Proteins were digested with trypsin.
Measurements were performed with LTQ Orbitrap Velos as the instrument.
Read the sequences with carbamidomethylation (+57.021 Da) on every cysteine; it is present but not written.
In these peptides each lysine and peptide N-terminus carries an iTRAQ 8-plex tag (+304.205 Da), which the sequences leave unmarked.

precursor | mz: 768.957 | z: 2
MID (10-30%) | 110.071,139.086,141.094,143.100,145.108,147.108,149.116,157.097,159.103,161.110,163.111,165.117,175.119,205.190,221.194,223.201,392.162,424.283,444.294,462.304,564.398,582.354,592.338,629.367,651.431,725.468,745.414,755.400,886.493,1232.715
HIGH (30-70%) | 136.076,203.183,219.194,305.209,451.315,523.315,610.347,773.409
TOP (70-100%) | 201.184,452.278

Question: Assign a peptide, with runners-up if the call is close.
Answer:
#1 FASYISLK [probable]

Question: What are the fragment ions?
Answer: 136.076 imm(Y) | 305.209 whole tag | 424.283 a1 | 451.315 y1 | 452.278 b1 | 523.315 b2 | 564.398 y2 | 582.354 a3 | 592.338 b3-H2O | 610.347 b3 | 651.431 y3 | 745.414 a4 | 755.400 b4-H2O | 773.409 b4 | 886.493 b5

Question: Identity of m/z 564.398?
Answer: What appears at m/z 564.398 is y2, namely the last 2 residues (LK), charge 1+.

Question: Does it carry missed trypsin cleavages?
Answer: Missed cleavages: none.